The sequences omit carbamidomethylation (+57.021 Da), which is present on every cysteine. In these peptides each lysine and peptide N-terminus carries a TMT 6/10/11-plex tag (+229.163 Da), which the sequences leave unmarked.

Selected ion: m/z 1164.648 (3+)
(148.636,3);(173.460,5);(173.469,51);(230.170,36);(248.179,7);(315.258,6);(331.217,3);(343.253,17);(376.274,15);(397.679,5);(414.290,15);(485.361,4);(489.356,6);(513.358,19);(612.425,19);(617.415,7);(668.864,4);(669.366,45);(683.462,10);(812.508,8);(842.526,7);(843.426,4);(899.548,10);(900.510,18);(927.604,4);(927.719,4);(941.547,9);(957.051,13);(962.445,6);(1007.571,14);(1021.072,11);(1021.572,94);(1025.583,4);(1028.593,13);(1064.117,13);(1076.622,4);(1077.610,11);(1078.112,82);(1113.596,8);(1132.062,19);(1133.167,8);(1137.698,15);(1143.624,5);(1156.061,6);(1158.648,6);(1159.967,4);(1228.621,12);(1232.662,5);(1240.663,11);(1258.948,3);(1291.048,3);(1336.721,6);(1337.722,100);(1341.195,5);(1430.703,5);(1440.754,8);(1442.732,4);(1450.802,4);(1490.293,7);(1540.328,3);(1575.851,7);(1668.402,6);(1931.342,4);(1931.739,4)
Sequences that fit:
1) IAVVAEEGDDITKLEIPPDEGPQQLK	99%
Modifications: only the fixed ones | Elemental formula: C147[13C]12H262N33[15N]3O50 | Calculated mass: 3490.9379 Da | Explained intensity: 70% | Organism: Chaetomium thermophilum | Observed mass: 3490.922 Da | Residues whose order the peaks leave open: G8-D9, I11-K13, P22-Q23
Identified fragments: 376.274 is y1 | 489.356 is y2 | 617.415 is y3 | 842.526 is y5 | 899.548 is y6 | 1028.593 is y7 | 1143.624 is y8 | 1240.663 is y9 | 1337.722 is y10 | 669.366 is y10^2 | 1450.802 is y11 | 1440.754 is y22^2 | 1490.293 is y23^2 | 343.253 is b1 | 414.290 is b2 | 513.358 is b3 | 612.425 is b4 | 683.462 is b5 | 812.508 is b6 | 941.547 is b7 | 1113.596 is b9 | 1228.621 is b10 | 900.510 is b13^2 | 957.051 is b14^2 | 1021.572 is b15^2 | 1078.112 is b16^2 | 315.258 is a1 | 485.361 is a3 | 1158.648 is parent-H2O^3 | 230.170 is whole tag

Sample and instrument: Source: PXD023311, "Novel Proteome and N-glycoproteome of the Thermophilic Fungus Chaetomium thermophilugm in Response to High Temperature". The sample was sourced from Thermochaetoides thermophila. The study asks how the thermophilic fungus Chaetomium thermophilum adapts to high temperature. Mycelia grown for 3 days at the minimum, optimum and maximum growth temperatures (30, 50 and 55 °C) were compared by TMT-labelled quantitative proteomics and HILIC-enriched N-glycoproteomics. The sample: strain: CGMCC 3.17990; material: mycelium; medium: CCM medium; time: 3 days growth; temperature: 30, 50 and 55 °C mixed in one TMT set; fraction: 9. The protease here was trypsin. The fragmentation method was HCD, and the measurements were made on Q Exactive Plus.